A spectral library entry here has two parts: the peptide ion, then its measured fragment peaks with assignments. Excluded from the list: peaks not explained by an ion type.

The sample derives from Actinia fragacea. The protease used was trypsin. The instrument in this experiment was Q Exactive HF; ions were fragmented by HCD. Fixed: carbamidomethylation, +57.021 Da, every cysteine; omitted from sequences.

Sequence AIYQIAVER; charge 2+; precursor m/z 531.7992
101.071 / 4 imm(Q)
112.087 / 1 imm(R-NH3)
136.075 / 100 imm(Y)
143.117 / 2 AV-CO internal
157.133 / 86 a2
158.092 / 2 y1-NH3
171.112 / 1 AV internal
175.118 / 23 y1
185.128 / 29 b2
214.154 / 2 QI-CO internal
242.148 / 1 QI internal
264.133 / 2 YQ-CO internal
287.133 / 6 y2-NH3
292.128 / 45 YQ internal
304.160 / 7 y2
313.186 / 2 QIA internal
348.190 / 5 b3
349.201 / 6 y6-H2O²⁺
386.202 / 2 y3-NH3
403.228 / 12 y3
405.211 / 5 IYQ internal
431.225 / 2 y7-NH3²⁺
439.739 / 2 y7²⁺
448.254 / 1 a4
457.239 / 3 y4-NH3
474.265 / 60 y4
476.246 / 6 b4
570.323 / 2 y5-NH3
587.348 / 87 y5
697.392 / 4 y6-H2O
698.379 / 23 y6-NH3
715.405 / 50 y6
861.448 / 3 y7-NH3
878.468 / 92 y7
991.555 / 1 y8
Certainty: 99%

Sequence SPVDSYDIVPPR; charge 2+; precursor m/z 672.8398
136.075 / 46 imm(Y)
157.096 / 58 a2
175.118 / 44 y1
185.091 / 39 b2
284.159 / 17 b3
369.223 / 88 y3
468.292 / 25 y4
581.375 / 18 y5
696.399 / 21 y6
859.462 / 30 y7
946.488 / 43 y8
1061.521 / 100 y9
1160.582 / 34 y10
Certainty: 99%

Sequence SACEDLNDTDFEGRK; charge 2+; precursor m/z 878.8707
131.081 / 15 a2
133.043 / 73 imm(C(cam))
147.112 / 7 y1
159.075 / 11 b2
262.085 / 8 CE-CO internal
290.079 / 34 CE internal
291.111 / 8 a3
301.097 / 5 b3-H2O
319.106 / 35 b3
360.234 / 36 y3
387.095 / 9 CED-H2O internal
405.105 / 59 CED internal
448.148 / 15 b4
476.141 / 7 ACED internal
489.276 / 15 y4
545.162 / 15 b5-H2O
563.174 / 41 b5
597.791 / 8 y10²⁺
636.344 / 42 y5
676.255 / 9 b6
719.819 / 8 y12²⁺
751.372 / 22 y6
791.326 / 11 y13-NH3²⁺
799.839 / 41 y13²⁺
835.354 / 10 y14²⁺
852.417 / 56 y7
869.862 / 10 precursor-H2O²⁺
870.359 / 23 precursor-NH3²⁺
949.434 / 9 y8-H2O
967.442 / 40 y8
1064.463 / 17 y9-NH3
1081.485 / 100 y9
1194.570 / 48 y10
1292.571 / 11 y11-NH3
1309.599 / 60 y11
1420.630 / 10 y12-H2O
1438.643 / 33 y12
1598.662 / 9 y13
Certainty: 99%

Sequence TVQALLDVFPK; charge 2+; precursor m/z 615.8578
101.071 / 35 imm(Q)
120.081 / 94 imm(F)
129.102 / 22 y1-H2O
130.086 / 10 y1-NH3
147.112 / 13 y1
173.128 / 100 a2
201.123 / 42 b2
244.164 / 39 y2
329.180 / 12 b3
391.230 / 11 y3
506.792 / 25 y9-H2O²⁺
605.326 / 14 y5
718.408 / 14 y6
831.490 / 15 y7
902.529 / 12 y8
1013.555 / 10 y9-NH3
1030.587 / 18 y9
Certainty: 99%

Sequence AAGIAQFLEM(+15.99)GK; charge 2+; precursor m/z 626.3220
101.071 / 11 imm(Q)
115.086 / 26 a2
120.080 / 13 imm(F)
129.102 / 17 y1-H2O
143.081 / 35 b2
143.117 / 85 GI-CO internal
147.112 / 18 y1
171.112 / 30 GI internal
185.127 / 9 IA internal
200.102 / 100 b3
204.134 / 15 y2
242.149 / 18 AGI internal
285.191 / 74 a4
287.170 / 11 y3-CH4SO
313.185 / 34 b4
347.170 / 7 AQF internal
351.168 / 36 y3
356.228 / 12 a5
384.224 / 10 b5
416.213 / 10 y4-CH4SO
460.252 / 8 IAQF internal
480.209 / 36 y4
529.294 / 9 y5-CH4SO
593.293 / 38 y5
676.363 / 32 y6-CH4SO
740.361 / 56 y6
804.418 / 16 y7-CH4SO
850.406 / 8 y7-H2O
851.389 / 23 y7-NH3
868.423 / 26 y7
875.458 / 71 y8-CH4SO
939.455 / 94 y8
1109.568 / 12 y10
Certainty: 99%